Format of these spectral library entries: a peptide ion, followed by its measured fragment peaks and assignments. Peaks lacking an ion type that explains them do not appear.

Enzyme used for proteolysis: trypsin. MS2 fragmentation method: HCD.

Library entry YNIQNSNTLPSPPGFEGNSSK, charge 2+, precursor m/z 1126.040
136.076 : 6 "Imm-Y"
242.149 : 4 "int IQ"
278.113 : 25 "b2"
356.193 : 6 "int NIQ"
391.199 : 7 "b3"
492.240 : 9 "y5"
519.256 : 6 "b4"
616.275 : 3 "b5-NH3"
621.283 : 6 "y6"
825.372 : 5 "y8"
918.400 : 6 "b8-NH3"
922.425 : 14 "y9"
935.419 : 4 "b8"
1001.462 : 7 "y10-H2O"
1002.461 : 7 "y10-NH3"
1019.479 : 90 "y10"
1030.487 : 5 "b9-H2O"
1031.472 : 9 "b9-NH3"
1106.496 : 8 "y11"
1203.564 : 100 "y12"
1316.657 : 11 "y13"
1417.677 : 8 "y14"
1618.763 : 7 "y16"
1732.801 : 6 "y17"
Conf.: 99%